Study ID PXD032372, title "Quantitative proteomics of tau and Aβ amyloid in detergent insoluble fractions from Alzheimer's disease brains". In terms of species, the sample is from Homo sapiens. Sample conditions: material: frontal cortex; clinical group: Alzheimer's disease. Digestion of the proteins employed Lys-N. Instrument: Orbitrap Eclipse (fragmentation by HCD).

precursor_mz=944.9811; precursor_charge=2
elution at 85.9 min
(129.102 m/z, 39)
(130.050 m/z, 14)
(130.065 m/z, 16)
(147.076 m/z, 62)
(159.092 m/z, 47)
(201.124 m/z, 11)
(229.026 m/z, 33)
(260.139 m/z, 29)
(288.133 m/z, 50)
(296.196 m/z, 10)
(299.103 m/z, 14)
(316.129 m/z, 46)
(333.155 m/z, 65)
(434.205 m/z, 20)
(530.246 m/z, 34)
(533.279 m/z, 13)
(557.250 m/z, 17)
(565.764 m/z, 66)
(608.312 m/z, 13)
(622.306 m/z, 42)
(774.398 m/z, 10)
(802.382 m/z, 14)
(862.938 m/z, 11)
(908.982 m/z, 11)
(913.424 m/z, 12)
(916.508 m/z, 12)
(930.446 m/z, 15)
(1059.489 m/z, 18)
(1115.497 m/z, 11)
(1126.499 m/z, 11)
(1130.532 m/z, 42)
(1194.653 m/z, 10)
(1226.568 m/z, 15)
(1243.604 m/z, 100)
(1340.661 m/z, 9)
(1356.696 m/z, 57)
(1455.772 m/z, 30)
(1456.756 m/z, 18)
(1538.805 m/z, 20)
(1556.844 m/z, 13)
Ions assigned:
y(1)-NH3 130.05
y(1) 147.08
immonium W 159.09
internal SL 201.12
internal TW-CO 260.14
internal TW 288.13
y(2)-NH3 316.13
y(2) 333.16
y(3) 434.21
b(9) 2+ 530.25
y(4) 533.28
b(10)-NH3 2+ 557.25
b(10) 2+ 565.76
b(11) 2+ 622.31
b(7) 802.38
b(15)-H2O 2+ 862.94
b(8)-NH3 913.42
b(8) 930.45
b(9) 1059.49
b(10) 1130.53
b(11)-NH3 1226.57
b(11) 1243.60
b(12) 1356.70
b(13) 1455.77
b(14)-H2O 1538.81
Match: KC(cam)SLQNAQEALIVTWQ, 0.99
Mods: carbamidomethylation on C2
Molecular formula: C82H133N23O26S
Monoisotopic mass: 1887.9513 Da
Precursor error: -1.9 ppm
Cleavages seen: 9 of 15
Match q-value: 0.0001
Protein match: OX-2 membrane glycoprotein (CD200, P41217)
Position in protein: 50-65